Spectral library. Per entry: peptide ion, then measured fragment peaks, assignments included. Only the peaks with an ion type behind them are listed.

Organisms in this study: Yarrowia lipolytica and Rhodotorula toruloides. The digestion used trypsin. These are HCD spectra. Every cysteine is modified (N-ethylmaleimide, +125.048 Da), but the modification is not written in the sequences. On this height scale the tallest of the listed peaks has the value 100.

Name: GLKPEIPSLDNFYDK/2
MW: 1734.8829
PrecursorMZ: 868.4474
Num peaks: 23
129.1017 94 y1-H2O
147.1122 3 y1
227.1023 11 PE internal
262.1411 5 y2
299.2056 3 b3
340.1851 9 PEI internal
425.2018 4 y3
468.2806 6 b9++
638.3868 23 b6
686.3140 22 y5
719.3461 9 y12++
783.3935 23 y13++
801.3417 14 y6
914.4288 4 y7
935.5520 4 b9
1001.4553 4 y8
1050.5768 6 b10
1080.4988 5 y9-H2O
1098.5066 78 y9
1211.5936 8 y10
1340.6328 4 y11
1419.6846 5 y12-H2O
1437.6847 100 y12
Match probability: 99%

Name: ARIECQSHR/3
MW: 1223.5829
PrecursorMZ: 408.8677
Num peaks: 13
110.0707 37 H immonium
175.1182 70 y1
211.1185 30 b2-NH3
228.1448 37 b2
312.1757 48 y2
341.2287 26 b3
378.1667 22 y5++
399.2096 91 y3
442.2740 28 a4
470.2715 100 b4
510.2422 42 y4-NH3
527.2669 26 y4
698.3314 34 b5
Match probability: 99%

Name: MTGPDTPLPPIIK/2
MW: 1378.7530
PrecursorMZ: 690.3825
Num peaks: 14
129.1018 11 y1-H2O
147.1127 17 y1
233.0960 12 b2
260.1967 15 y2
371.1566 18 TGPD internal
545.8298 28 y10++
565.3345 16 y11-H2O++
567.3906 49 y5
574.3446 25 y11++
681.3858 16 parent-H2O++
777.5270 100 y7
878.5719 22 y8
993.6049 14 y9
1147.6830 40 y11
Match probability: 99%